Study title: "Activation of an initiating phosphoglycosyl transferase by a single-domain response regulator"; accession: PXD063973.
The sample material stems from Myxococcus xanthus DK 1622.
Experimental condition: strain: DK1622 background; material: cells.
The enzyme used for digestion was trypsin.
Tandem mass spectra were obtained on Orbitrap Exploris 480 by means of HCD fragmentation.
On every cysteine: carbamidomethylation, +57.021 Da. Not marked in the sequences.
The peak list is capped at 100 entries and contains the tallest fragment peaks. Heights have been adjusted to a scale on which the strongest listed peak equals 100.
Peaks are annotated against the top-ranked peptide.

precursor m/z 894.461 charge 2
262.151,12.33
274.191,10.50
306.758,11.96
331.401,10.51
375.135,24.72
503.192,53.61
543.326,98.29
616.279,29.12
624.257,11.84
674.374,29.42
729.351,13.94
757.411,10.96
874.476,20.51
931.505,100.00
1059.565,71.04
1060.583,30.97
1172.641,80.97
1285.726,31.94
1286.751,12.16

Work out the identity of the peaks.
262.151 y2
375.135 b3
503.192 b4
543.326 y5
616.279 b5
674.374 y6
729.351 b6
874.476 y8
931.505 y9
1059.565 y10
1172.641 y11
1285.726 y12

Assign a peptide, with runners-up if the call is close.
NMEQILQGSLMPALSR (firm)

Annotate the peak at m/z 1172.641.
mz=1172.641; ion=y11; description=the last 11 residues (LQGSLMPALSR), charge 1+